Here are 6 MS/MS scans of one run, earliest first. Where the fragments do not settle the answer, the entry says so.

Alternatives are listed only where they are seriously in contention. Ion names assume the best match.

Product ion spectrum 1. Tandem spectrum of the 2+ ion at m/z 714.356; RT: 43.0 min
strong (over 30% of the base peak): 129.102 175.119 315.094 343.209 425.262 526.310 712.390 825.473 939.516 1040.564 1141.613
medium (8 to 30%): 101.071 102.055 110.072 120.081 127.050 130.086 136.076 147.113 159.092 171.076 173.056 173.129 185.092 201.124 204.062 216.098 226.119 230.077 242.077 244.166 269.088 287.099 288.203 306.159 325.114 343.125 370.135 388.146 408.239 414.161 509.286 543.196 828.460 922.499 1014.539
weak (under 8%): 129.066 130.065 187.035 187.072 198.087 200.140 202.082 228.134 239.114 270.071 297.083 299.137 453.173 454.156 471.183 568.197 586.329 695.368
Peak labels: imm H at 110.072, imm W at 159.092, b2 at 173.056, y1 at 175.119, int(NT-18) at 198.087, int(NL-28) at 200.140, int(N(deam)N-28) at 202.082, int(NT) at 216.098, int(NL) at 228.134, int(N(deam)N) at 230.077, int(TH) at 239.114, b3-18 at 269.088, b3-17 at 270.071, b3 at 287.099, y2 at 288.203, b4-18 at 370.135, b4 at 388.146, y3-17 at 408.239, y3 at 425.262, b5-18 at 471.183, y4-17 at 509.286, y4 at 526.310, y5-17 at 695.368, y5 at 712.390, y6 at 825.473, y7 at 939.516, y8 at 1040.564, y9 at 1141.613
Assignment: GN(deam)NTTNLWTHLR
Confidence: probable, 95%
Monoisotopic mass: 1426.6953 Da

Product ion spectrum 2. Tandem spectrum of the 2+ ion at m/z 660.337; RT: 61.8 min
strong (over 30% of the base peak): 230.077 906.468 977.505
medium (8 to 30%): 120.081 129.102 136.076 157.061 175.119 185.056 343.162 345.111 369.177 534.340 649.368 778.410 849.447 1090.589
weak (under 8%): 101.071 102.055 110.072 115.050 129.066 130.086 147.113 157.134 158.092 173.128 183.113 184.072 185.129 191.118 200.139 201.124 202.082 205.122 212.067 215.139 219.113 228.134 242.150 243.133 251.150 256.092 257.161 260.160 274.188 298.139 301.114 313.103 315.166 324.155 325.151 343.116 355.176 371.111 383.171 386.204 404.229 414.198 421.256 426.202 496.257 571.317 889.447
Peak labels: int(AG-28) at 101.071, imm E at 102.055, imm F at 120.081, int(AG) at 129.066, int(LA-28) at 157.134, y1-17 at 158.092, y1 at 175.119, int(LA) at 185.129, a2 at 202.082, b2-18 at 212.067, b2 at 230.077, int(LAG) at 242.150, y2-17 at 257.161, y2 at 274.188, a3 at 315.166, b3-18 at 325.151, b3 at 343.162, a4 at 386.204, y3-17 at 404.229, b4 at 414.198, y3 at 421.256, y4 at 534.340, y5 at 649.368, y6 at 778.410, y7 at 849.447, y8-17 at 889.447, y8 at 906.468, y9 at 977.505, y10 at 1090.589
Assignment: NN(deam)LAGAEDLFVR
Confidence: likely, 75%
Other contenders: N(deam)NLAGAEDLFVR (unlikely, 25%)

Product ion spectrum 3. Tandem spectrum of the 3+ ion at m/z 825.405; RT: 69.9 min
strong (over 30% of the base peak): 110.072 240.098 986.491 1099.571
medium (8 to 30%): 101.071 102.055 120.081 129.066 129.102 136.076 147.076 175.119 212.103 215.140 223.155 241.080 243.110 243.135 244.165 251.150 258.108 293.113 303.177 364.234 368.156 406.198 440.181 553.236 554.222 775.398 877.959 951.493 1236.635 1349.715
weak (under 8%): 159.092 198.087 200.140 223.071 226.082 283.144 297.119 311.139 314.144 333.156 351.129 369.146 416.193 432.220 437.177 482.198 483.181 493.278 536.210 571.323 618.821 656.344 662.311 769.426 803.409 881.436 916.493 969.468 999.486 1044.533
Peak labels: imm Q at 101.071, a1 at 102.055, imm H at 110.072, imm F at 120.081, imm Y at 136.076, y1 at 175.119, int(PN) at 212.103, int(LT) at 215.140, int(LH-28) at 223.155, b2-18 at 240.098, b2-17 at 241.080, int(EI) at 243.135, int(LH) at 251.150, b2 at 258.108, int(FY-28) at 283.144, int(YE) at 293.113, y2 at 303.177, int(FY) at 311.139, int(ILH) at 364.234, b3-18 at 368.156, int(YEI) at 406.198, y3 at 432.220, int(FYE) at 440.181, b4-18 at 483.181, int(EILH) at 493.278, b5-18 at 554.222, y10(2+) at 618.821, y5 at 662.311, y6 at 775.398, y14(2+) at 877.959, y15(2+) at 951.493, y8-17 at 969.468, y8 at 986.491, y17(2+) at 1044.533, y9 at 1099.571, y10 at 1236.635, y11 at 1349.715
Assignment: EQQN(deam)AFYEILHLPNLTEEQR as its M+1 isotope
Confidence: probable, 90%
Monoisotopic mass: 2472.1921 Da

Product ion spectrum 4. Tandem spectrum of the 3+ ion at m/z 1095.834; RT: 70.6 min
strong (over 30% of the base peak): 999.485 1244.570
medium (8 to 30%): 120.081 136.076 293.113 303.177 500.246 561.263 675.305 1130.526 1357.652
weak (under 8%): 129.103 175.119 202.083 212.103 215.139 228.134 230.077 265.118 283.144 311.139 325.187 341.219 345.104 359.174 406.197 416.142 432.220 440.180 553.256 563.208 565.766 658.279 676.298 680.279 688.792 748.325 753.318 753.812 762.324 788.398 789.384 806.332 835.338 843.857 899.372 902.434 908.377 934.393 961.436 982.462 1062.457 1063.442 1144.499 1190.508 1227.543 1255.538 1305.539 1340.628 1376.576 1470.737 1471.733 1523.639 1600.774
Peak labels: imm F at 120.081, imm Y at 136.076, y1 at 175.119, int(DN-28) at 202.083, int(PN) at 212.103, int(LN) at 228.134, int(DN) at 230.077, int(YE-28) at 265.118, int(FY-28) at 283.144, int(YE) at 293.113, y2 at 303.177, int(FY) at 311.139, int(PNL) at 325.187, int(ILN) at 341.219, int(DNN(deam)) at 345.104, int(LNM) at 359.174, int(YEI) at 406.197, b4 at 416.142, y3 at 432.220, int(FYE) at 440.180, y8(2+) at 500.246, y4 at 561.263, b5 at 563.208, y9(2+) at 565.766, y5-17 at 658.279, y5 at 675.305, b12-17(2+) at 680.279, b12(2+) at 688.792, b13-18(2+) at 753.318, b13-17(2+) at 753.812, b13(2+) at 762.324, b14-17(2+) at 835.338, b14(2+) at 843.857, b15-18(2+) at 899.372, y7 at 902.434, b15(2+) at 908.377, b8 at 934.393, y8-17 at 982.462, y8 at 999.485, b9 at 1062.457, y9 at 1130.526, b10 at 1190.508, y10-17 at 1227.543, y10 at 1244.570, b11 at 1305.539, y11-17 at 1340.628, y11 at 1357.652, b12 at 1376.576, y12 at 1470.737, y12 13C at 1471.733, b13 at 1523.639
Assignment: ADNN(deam)FNKEQQN(deam)AFYEILNMPNLNEEQR
Confidence: possible, 50%
Other contenders: ADN(deam)NFNKEQQN(deam)AFYEILNMPNLNEEQR (possible, 40%)

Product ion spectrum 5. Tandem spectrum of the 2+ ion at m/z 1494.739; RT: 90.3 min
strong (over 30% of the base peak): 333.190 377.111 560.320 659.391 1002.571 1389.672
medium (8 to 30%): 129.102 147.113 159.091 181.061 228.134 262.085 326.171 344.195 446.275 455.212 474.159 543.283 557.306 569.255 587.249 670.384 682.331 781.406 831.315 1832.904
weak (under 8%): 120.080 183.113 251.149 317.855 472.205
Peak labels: imm F at 120.080, y1-18 at 129.102, y1 at 147.113, imm W at 159.091, int(NI) at 228.134, b2 at 262.085, int(DPL) at 326.171, y2 at 333.190, int(PFV) at 344.195, b3 at 377.111, y3 at 446.275, int(PLN(deam)E) at 455.212, b4 at 474.159, y4-17 at 543.283, int(PFVVN) at 557.306, y4 at 560.320, b5 at 587.249, y5 at 659.391, b7 at 831.315, y8 at 1002.571
Assignment: NM(ox)DPLN(deam)EN(deam)IVSLLQGSQDPFVVNIWK
Confidence: possible, 55%
Other contenders: NM(ox)DPLN(deam)ENIVSLLQ(deam)GSQDPFVVNIWK (unlikely, 10%); NM(ox)DPLN(deam)ENIVSLLQGSQ(deam)DPFVVNIWK (unlikely, 10%); NM(ox)DPLN(deam)ENIVSLLQGSQDPFVVNIWK as its M+1 isotope (unlikely, 5%)

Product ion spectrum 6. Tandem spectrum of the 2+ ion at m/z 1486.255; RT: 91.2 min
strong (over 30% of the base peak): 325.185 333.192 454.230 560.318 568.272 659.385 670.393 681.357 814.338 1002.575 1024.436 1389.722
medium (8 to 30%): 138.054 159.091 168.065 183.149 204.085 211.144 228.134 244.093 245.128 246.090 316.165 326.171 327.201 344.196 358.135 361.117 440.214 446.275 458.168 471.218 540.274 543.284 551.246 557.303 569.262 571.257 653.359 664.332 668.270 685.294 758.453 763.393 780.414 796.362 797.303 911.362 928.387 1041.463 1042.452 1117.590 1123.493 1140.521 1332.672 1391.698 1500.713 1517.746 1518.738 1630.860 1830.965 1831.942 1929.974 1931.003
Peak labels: imm W at 159.091, int(PL-28) at 183.149, int(PL) at 211.144, int(LN) at 228.134, int(NE) at 244.093, int(PF) at 245.128, b2 at 246.090, y2-17 at 316.165, int(PLN) at 325.185, int(DPL) at 326.171, int(NIV) at 327.201, y2 at 333.192, int(PFV) at 344.196, int(NEN) at 358.135, b3 at 361.117, int(DPLN) at 440.214, y3 at 446.275, int(PLNE) at 454.230, b4 at 458.168, int(LNEN) at 471.218, y4-17 at 543.284, int(PFVVN) at 557.303, y4 at 560.318, int(PLNEN) at 568.272, b5 at 571.257, y5 at 659.385, b6-17 at 668.270, int(PFVVNI) at 670.393, int(PLNENI) at 681.357, b6 at 685.294, y6 at 758.453, b7-17 at 797.303, b7 at 814.338, b8-17 at 911.362, b8 at 928.387, y8 at 1002.575, b9-17 at 1024.436, b9 at 1041.463, y9 at 1117.590, b10-17 at 1123.493, b10 at 1140.521, y11 at 1332.672, y12 at 1389.722, y14 at 1630.860, y16 at 1830.965
Assignment: NMDPLNENIVSLLQGSQDPFVVNIWK as its M+1 isotope
Confidence: likely, 80%
Other contenders: NMDPLNENIVSLLQ(deam)GSQDPFVVNIWK (unlikely, 5%)

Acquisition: Organism: Drosophila melanogaster. Proteins were cut into peptides with trypsin. Mass spectrometer Q Exactive HF, fragmentation HCD.